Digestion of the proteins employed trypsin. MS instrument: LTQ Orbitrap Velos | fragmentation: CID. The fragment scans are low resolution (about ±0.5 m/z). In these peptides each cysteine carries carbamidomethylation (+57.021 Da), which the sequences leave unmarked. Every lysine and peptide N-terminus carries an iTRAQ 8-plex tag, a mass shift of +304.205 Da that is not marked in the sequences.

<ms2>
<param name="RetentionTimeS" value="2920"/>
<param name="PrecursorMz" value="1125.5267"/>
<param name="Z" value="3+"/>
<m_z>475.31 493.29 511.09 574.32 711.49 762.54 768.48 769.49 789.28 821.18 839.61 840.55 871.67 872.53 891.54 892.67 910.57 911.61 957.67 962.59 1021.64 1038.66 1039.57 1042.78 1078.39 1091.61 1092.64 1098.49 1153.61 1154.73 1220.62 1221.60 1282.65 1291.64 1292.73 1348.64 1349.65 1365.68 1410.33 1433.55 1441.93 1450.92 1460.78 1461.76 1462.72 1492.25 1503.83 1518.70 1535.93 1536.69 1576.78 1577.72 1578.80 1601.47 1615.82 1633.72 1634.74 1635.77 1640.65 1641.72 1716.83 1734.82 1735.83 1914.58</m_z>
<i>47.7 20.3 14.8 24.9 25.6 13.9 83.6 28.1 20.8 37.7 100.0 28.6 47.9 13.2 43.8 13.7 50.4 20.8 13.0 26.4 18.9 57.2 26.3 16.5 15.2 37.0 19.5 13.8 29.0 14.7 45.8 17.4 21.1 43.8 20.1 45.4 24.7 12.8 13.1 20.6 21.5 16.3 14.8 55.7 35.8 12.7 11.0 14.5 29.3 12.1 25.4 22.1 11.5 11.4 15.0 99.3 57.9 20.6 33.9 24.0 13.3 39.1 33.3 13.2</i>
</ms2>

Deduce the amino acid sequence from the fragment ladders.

The precursor is at m/z 1125.5267, its charge is 3+, and its neutral mass is 3373.558 Da.

Here is the y series, read from the C-terminus and starting from water plus a proton (19.018):
y? 475.31: +456.29 = residues not identified by this step
y? 574.32: +99.01 = V
y? 711.49: +137.17 = H
y? 768.48: +56.99 = G
y? 839.61: +71.13 = A
y? 910.57: +70.96 = A
y? 1038.66: +128.09 = Q
y? 1153.61: +114.95 = D
y? 1282.65: +129.04 = E
y? 1640.65: +358.00 = residues not identified by this step
Remaining mass between the last y ion and MH+: 1733.92 = residues not identified by this step

The b ladder begins at 1.007 (a proton) and is read from the N-terminus:
b2 493.29: +492.28 = tentatively G + M, or S + T, after taking off the terminal +304.21, order unknown
b? 762.54: +269.25 = tentatively L/I + R, order unknown
b? 891.54: +129.00 = E
b? 962.59: +71.05 = A
b? 1091.61: +129.02 = E
b? 1220.62: +129.01 = E
b? 1291.64: +71.02 = A
b? 1348.64: +57.00 = G
b? 1461.76: +113.12 = L/I
b? 1518.70: +56.94 = G
b? 1633.72: +115.02 = D
b? 1734.82: +101.10 = T

Result: [492.28 Da][269.25 Da]EAEEAGLGDT[358.00 Da]EDQAAGHV[456.29 Da], incomplete where a mass is shown. Read L as L or I.

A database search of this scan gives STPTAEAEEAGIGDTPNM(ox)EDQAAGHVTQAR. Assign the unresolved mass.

(itraq8)-ST weighs 492.285, for the gap of 492.28.
PTA weighs 269.138, for the gap of 269.25.
PNM(ox) weighs 358.131, for the gap of 358.00.
TQAR weighs 456.244, for the gap of 456.29.
The whole peptide comes to 3373.564 Da, against 3373.558 measured.

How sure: very high, 99%
Interpreted peaks: 475.31 is y4; 574.32 is y5 +V; 711.49 is y6 +H; 768.48 is y7 +G; 839.61 is y8 +A; 910.57 is y9 +A; 1038.66 is y10 +Q; 1153.61 is y11 +D; 1282.65 is y12 +E; 1640.65 is y15 +PNM(ox); 821.18 is y15(2+); 871.67 is y16(2+) +T; 957.67 is y18(2+) +GD; 1042.78 is y20(2+) +GI; 1078.39 is y21(2+) +A; 493.29 is b2 +ST; 762.54 is b5 +PTA; 891.54 is b6 +E; 962.59 is b7 +A; 1091.61 is b8 +E; 1220.62 is b9 +E; 1291.64 is b10 +A; 1348.64 is b11 +G; 1461.76 is b12 +I; 1518.70 is b13 +G; 1633.72 is b14 +D; 1734.82 is b15 +T; 1450.92 is b26(2+); 1021.64 is y10-17; 1615.82 is b14-18; 1716.83 is b15-18; 1441.93 is y28(2+) or b26-18(2+); 1492.25 is y29(2+) or b27-18(2+); 769.49 is y7 13C; 840.55 is y8 13C; 892.67 is b6 13C; 911.61 is y9 13C; 1039.57 is y10 13C; 1092.64 is b8 13C; 1154.73 is y11 13C; 1221.60 is b9 13C; 1292.73 is b10 13C; 1349.65 is b11 13C; 1462.72 is b12 13C; 1634.74 is b14 13C; 1641.72 is y15 13C; 1735.83 is b15 13C